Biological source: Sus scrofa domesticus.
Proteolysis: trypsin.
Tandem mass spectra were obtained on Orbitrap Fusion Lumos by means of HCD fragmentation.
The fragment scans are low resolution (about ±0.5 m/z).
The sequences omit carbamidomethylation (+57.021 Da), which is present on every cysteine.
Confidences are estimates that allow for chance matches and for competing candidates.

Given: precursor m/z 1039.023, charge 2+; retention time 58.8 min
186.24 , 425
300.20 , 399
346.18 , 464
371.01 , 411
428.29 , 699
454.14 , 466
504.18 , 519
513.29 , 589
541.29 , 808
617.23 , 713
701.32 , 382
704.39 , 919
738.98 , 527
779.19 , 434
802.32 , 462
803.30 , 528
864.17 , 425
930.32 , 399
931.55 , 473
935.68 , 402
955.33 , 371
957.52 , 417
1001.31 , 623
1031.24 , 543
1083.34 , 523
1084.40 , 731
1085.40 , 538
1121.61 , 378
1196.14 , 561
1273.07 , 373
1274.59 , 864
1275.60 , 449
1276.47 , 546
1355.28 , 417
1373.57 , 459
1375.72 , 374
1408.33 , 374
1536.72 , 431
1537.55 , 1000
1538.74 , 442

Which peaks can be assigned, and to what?
y3 +AQK 346.18, y5 +GT 504.18, y6 +L 617.23, y8 +NA 802.32, y9 +Q 930.32, y10 +A 1001.31, y12 +CL 1274.59, y13 +V 1373.57, y14 +Y 1536.72, b3 +PSD 300.20, b4 +A 371.01, b5 +G 428.29, b6 +I 541.29, b7 +Y 704.39, b8 +V 803.30

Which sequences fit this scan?
PSDAGIYVCLAQNALGTAQK (confidence 99%)

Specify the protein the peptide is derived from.
Basement membrane-specific heparan sulfate proteoglycan core protein (A0A481BCW8), residues 3189 to 3208; the same sequence is also encoded elsewhere (other genes: 12).

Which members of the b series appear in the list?
b3, b4, b5, b6, b7 and b8.

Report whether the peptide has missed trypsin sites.
Zero missed sites.

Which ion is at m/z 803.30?
The ion observed at m/z 803.30 is b8. It represents the first 8 residues (PSDAGIYV), charge 1+.